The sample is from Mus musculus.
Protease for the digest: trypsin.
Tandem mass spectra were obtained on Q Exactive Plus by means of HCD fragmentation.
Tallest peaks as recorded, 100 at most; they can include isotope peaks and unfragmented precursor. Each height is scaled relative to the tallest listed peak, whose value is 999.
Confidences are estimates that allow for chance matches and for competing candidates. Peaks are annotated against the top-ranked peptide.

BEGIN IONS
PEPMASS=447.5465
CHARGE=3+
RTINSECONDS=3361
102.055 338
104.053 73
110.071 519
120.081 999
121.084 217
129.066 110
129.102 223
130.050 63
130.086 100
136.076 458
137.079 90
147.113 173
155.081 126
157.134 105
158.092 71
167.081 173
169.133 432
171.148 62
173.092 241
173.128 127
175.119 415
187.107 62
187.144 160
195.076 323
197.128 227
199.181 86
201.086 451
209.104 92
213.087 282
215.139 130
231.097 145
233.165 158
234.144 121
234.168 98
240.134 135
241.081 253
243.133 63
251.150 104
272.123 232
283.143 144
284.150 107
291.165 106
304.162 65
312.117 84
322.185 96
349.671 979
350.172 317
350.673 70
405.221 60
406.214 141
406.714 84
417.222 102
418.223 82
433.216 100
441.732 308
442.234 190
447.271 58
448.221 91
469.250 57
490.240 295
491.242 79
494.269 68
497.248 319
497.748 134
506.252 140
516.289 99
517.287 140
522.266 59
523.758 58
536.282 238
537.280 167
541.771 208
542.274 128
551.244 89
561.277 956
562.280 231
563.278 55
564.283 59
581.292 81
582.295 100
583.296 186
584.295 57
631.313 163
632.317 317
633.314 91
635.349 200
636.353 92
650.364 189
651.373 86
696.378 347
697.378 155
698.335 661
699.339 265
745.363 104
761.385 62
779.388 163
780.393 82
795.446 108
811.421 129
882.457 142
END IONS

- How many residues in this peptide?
  Residues: 11.

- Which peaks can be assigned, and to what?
  175.119 y1 +R
304.162 y2 +E
490.240 y3 +W
561.277 y4 +A
698.335 y5 +H
349.671 y5^2
811.421 y6 +L
406.214 y6^2
882.457 y7 +A
441.732 y7^2
506.252 y8^2 +E
541.771 y9^2 +A
158.092 y1-17
433.216 y7-17^2
497.248 y8-18^2
241.081 b2-18
312.117 b3-18
102.055 a1
231.097 a2
272.123 internal AEA
322.185 internal ALH
110.071 imm H
350.172 y5^2 isotope
350.673 y5^2 2nd isotope
406.714 y6^2 isotope
442.234 y7^2 isotope
491.242 y3 isotope
497.748 y8-18^2 isotope
542.274 y9^2 isotope
562.280 y4 isotope
699.339 y5 isotope

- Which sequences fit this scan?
  1. EEAEALHAWER, firm

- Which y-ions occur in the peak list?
  y1, y2, y3, y4, y5, y6, y7, y8 and y9.

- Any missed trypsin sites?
  No site was missed.